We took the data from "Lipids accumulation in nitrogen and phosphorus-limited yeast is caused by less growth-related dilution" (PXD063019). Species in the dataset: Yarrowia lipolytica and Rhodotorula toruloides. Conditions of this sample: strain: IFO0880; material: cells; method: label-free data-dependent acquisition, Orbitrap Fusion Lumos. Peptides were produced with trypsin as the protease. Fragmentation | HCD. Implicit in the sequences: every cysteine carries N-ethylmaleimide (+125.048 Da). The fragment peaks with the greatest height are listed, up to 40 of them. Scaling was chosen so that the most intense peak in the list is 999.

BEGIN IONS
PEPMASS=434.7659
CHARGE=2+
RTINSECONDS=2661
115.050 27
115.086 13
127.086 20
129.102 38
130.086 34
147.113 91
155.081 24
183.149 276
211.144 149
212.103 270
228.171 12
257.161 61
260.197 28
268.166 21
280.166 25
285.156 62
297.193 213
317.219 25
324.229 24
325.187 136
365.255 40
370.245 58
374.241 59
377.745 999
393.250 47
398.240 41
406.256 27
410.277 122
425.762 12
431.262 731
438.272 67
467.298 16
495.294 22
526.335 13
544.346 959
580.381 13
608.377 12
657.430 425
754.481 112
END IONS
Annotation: 115.050: b2, 127.086: int GP-CO, 129.102: y1-H2O, 130.086: y1-NH3, 147.113: y1, 155.081: int GP, 183.149: int PL-CO, 211.144: int PL, 212.103: b3, 260.197: y2, 268.166: int GPL, 285.156: int LGGG, 297.193: a4, 317.219: y3, 324.229: int PLL, 325.187: b4, 374.241: y4, 377.745: y8²⁺, 406.256: y9²⁺, 410.277: a5, 425.762: prec-H2O²⁺, 431.262: y5, 438.272: b5, 467.298: a6, 495.294: b6, 544.346: y6, 657.430: y7, 754.481: y8
Proposed peptide: GGPLLGGGIK (confidence 99%)
Modifications: none; Mass error: -0.6 ppm; Explained intensity: 94%; Bond coverage: 9 of 9; Source protein: RHTO0S18e00672g1_1 (RHTO0S_18e00672g, A0A061BN22); Order not shown by the fragments: none